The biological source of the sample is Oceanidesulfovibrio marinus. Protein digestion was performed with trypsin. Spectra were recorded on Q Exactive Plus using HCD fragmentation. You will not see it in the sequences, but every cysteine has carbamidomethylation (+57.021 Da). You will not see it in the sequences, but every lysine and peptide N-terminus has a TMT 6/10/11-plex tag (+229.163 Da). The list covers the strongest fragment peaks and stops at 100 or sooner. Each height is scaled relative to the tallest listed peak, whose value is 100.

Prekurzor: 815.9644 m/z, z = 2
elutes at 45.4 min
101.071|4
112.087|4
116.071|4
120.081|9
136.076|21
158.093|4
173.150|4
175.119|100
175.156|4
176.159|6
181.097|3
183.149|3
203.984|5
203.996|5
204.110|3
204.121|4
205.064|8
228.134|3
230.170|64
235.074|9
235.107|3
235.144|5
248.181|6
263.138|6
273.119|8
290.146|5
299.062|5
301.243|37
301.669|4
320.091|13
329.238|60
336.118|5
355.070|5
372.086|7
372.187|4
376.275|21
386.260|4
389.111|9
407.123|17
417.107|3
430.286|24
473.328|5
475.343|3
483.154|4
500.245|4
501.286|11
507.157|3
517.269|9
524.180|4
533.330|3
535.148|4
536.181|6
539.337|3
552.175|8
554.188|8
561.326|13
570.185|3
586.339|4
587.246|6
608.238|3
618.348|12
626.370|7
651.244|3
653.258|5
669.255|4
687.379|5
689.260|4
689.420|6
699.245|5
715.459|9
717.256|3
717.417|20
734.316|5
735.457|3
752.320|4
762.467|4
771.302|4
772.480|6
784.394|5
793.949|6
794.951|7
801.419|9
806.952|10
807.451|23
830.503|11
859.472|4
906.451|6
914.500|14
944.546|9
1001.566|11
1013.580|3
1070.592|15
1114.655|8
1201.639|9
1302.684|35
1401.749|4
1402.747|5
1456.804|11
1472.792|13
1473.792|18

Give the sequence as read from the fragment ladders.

Precursor: m/z 815.9644; charge: 2+; neutral mass: 1629.914 Da.

The y ions, taken from the C-terminus, build up from water plus a proton (19.018):
y1 175.119: +156.101 = R
y2 290.146: +115.027 = D
y? 517.269: +227.123 = tentatively A + R, or L/I + N, or Q + V, order unknown
y? 687.379: +170.110 = tentatively A + V, or G + L/I, order unknown
y? 801.419: +114.040 = N
y? 914.500: +113.081 = L/I
y? 1013.580: +99.080 = V
y? 1070.592: +57.012 = G
y? 1201.639: +131.047 = M
y? 1302.684: +101.045 = T
Interval from the last y ion to the full peptide (MH+): 328.24 = V with the terminal +229.16

b ions, from the N-terminus, starting at a proton (1.007):
b1 329.238: +328.231 = V with the terminal +229.16
b2 430.286: +101.048 = T
b3 561.326: +131.040 = M
b4 618.348: +57.022 = G
b5 717.417: +99.069 = V
b6 830.503: +113.086 = L/I
b7 944.546: +114.043 = N
b8 1001.566: +57.020 = G
b9 1114.655: +113.089 = L/I
b? 1456.804: +342.149 = an open gap
Difference between MH+ less water and the last b ion: 156.11 = R

These singly charged ions give only part of the sequence: VTMGVLNGL{227.123}DR. L is written for L/I.

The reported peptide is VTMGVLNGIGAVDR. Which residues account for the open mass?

Gap 227.123 -> GAV (227.127)
The whole peptide comes to 1629.908 Da, against 1629.914 measured.

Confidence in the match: secure, 99%
Explained peaks: 112.09: imm. R-NH3 | 158.09: y1-NH3 | 175.12: y1 | 228.13: internal-LN | 230.17: tag ion | 273.12: y2-NH3 | 290.15: y2 | 301.24: a1 | 329.24: b1 | 372.19: y3-NH3 | 430.29: b2 | 500.25: y5-NH3 | 517.27: y5 | 533.33: a3 | 561.33: b3 | 618.35: b4 | 687.38: y7 | 689.42: a5 | 717.42: b5 | 784.39: y8-NH3 | 801.42: y8 | 806.95: precursor-H2O++ | 807.45: precursor-NH3++ | 830.50: b6 | 914.50: y9 | 944.55: b7 | 1001.57: b8 | 1013.58: y10 | 1070.59: y11 | 1114.66: b9 | 1201.64: y12 | 1302.68: y13 | 1456.80: b13